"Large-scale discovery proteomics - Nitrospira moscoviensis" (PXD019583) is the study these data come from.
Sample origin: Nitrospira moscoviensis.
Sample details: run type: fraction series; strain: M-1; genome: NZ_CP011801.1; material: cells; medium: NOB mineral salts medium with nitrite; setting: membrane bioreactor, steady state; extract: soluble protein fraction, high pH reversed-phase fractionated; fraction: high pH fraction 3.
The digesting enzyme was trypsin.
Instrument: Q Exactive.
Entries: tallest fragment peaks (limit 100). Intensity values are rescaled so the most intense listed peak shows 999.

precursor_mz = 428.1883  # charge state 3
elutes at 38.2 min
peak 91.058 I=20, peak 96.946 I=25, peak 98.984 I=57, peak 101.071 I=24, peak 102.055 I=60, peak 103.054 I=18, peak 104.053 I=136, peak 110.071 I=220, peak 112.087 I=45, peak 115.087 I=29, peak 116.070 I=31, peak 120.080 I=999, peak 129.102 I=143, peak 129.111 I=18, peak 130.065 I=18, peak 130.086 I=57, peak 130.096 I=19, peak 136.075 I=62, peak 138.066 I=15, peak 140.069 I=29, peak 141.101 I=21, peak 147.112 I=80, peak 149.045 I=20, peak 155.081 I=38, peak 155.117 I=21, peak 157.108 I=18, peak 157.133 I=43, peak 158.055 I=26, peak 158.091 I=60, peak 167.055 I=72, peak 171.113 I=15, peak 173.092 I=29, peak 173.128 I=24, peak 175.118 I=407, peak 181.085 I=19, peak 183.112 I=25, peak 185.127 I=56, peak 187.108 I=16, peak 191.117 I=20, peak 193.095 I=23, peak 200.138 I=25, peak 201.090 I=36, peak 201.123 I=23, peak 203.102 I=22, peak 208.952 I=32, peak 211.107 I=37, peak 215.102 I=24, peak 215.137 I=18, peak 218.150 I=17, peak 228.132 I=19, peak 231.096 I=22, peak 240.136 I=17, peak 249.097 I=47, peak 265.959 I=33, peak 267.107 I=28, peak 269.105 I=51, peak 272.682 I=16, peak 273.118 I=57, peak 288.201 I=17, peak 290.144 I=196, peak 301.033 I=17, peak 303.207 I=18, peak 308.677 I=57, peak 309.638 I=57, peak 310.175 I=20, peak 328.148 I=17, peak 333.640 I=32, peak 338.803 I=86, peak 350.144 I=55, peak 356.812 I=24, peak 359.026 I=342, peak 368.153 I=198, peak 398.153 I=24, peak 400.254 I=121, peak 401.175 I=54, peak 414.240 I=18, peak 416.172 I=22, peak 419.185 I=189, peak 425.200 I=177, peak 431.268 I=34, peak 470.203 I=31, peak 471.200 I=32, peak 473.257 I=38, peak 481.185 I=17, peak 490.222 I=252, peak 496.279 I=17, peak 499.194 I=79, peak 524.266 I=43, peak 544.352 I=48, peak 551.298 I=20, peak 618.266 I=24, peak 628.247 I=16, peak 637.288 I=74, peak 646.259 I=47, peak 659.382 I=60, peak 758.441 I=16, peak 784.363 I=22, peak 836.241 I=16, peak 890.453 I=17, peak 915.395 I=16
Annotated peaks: 102.055 [E immonium]; 104.053 [M immonium]; 110.071 [H immonium]; 112.087 [R-17 immonium]; 120.080 [F immonium]; 157.108 [y1-18]; 158.091 [y1-17]; 175.118 [y1]; 201.090 [y3-18^2]; 203.102 [a2]; 231.096 [b2]; 249.097 [int(EH-18)]; 267.107 [int(EH)]; 269.105 [int(HM)]; 273.118 [y2-17]; 290.144 [y2]; 350.144 [b3-18]; 368.153 [b3]; 401.175 [y3-18]; 416.172 [int(HMF)]; 419.185 [y3]; 471.200 [a4]; 481.185 [b4-18]; 490.222 [y4]; 499.194 [b4]; 618.266 [a5]; 628.247 [b5-18]; 637.288 [y5]; 646.259 [b5]; 784.363 [y6]; 915.395 [y7]
Top candidate: TEHMFFAEDR - near certain, 99%
Modifications: none
Calculated mass: 1281.5448 Da
Precursor error: -1.4 ppm
Intensity explained: 56%
Bond coverage: 8 of 9
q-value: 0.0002
Source protein: Pyruvate, phosphate dikinase (ppdK, A0A0K2GF53)
Position in protein: 580-589
Taxon: Nitrospira moscoviensis
Neutral mass: 1281.543 Da